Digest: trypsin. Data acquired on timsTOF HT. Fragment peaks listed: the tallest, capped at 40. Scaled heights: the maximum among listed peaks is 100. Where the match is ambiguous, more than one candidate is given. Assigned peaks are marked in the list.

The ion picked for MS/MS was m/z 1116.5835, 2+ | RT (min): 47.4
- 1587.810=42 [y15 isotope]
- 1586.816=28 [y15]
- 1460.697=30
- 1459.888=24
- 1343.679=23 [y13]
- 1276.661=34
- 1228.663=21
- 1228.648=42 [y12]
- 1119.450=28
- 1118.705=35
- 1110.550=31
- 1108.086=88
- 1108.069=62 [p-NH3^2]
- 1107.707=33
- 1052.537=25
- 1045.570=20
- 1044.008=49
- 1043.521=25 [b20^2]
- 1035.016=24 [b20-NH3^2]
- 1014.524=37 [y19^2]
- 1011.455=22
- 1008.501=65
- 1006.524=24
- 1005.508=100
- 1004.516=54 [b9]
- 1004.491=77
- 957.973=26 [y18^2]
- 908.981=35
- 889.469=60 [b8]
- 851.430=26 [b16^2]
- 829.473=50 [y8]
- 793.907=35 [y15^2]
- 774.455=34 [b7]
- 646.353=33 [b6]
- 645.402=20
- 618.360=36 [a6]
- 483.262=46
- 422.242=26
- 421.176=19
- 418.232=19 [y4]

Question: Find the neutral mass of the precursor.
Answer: Mass (neutral) 2231.152 Da, computed as (m/z − 1.00728) × 2.

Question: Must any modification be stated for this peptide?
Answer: No.

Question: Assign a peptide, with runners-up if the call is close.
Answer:
- GFIQSLKDDPSQSANLLAEAK | 99%

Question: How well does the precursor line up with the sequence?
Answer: The calculated m/z comes out at 1116.5790, for an error of +4.1 ppm.

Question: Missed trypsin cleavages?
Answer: 1 left uncut: after K7.